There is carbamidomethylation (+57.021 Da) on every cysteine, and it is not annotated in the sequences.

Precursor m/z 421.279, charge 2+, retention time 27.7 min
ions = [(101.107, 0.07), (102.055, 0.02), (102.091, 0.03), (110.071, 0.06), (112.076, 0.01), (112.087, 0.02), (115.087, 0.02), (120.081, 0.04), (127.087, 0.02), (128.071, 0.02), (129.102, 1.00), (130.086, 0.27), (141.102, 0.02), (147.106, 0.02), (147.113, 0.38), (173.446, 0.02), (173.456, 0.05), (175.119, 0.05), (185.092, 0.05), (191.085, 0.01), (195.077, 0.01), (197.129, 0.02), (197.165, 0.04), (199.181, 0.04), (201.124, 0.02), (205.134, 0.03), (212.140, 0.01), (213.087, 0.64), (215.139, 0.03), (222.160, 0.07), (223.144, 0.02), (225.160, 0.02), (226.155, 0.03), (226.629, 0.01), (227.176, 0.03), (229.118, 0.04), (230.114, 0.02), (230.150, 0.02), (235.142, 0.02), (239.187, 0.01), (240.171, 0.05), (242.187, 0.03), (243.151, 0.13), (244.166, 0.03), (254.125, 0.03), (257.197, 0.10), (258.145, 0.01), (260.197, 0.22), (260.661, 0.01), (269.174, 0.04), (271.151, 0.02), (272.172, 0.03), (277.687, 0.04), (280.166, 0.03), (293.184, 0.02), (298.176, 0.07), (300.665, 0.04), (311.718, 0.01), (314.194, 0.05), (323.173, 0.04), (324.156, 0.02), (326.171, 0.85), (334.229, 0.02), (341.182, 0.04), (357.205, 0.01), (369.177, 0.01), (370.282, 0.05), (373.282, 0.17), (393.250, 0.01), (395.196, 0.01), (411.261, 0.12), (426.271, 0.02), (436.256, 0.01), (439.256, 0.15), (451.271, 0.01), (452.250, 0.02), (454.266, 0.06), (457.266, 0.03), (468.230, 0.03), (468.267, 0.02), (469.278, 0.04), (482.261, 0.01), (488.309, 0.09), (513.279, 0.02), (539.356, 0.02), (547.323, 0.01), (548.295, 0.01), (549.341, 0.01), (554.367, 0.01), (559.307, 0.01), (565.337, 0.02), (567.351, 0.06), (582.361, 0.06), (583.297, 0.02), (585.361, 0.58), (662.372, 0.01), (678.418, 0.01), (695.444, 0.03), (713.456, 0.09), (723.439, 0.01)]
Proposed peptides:
1) KKPDILK (0.99)
Mods: none
Chemical formula: C39H72N10O10
Theoretical neutral mass: 840.5433 Da
Share of listed intensity explained: 63%
Bonds covered: 6 of 6
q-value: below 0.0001
Measured neutral mass: 840.543 Da
Stretches of unproven order: none
Labelled peaks: 129.102 -> y1-H2O, 326.171 -> internal PDI, 585.361 -> y5, 147.113 -> y1, 130.086 -> y1-NH3, 260.197 -> y2, 373.282 -> y3, 439.256 -> internal PDIL, 257.197 -> b2, 713.456 -> y6, 488.309 -> y4, 101.107 -> a1, 454.266 -> internal KPDI, 567.351 -> y5-H2O, 582.361 -> b5, 240.171 -> b2-NH3, 341.182 -> internal KPD, 469.278 -> b4, 695.444 -> b6, 242.187 -> y2-H2O, 293.184 -> y5++, 235.142 -> b4++, 565.337 -> b5-NH3, 452.250 -> b4-NH3, 239.187 -> b2-H2O, 226.629 -> b4-NH3++, 554.367 -> a5, 451.271 -> b4-H2O, 678.418 -> b6-NH3

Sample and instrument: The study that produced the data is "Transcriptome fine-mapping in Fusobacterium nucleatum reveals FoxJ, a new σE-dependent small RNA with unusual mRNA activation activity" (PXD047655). This one is from Fusobacterium nucleatum subsp. nucleatum ATCC 23726. Sample conditions: strain: ATCC 23726; material: cells; genome: NZ_CP028109.1. Proteins were subjected to digestion with trypsin. Which instrument and fragmentation? Orbitrap Fusion and HCD.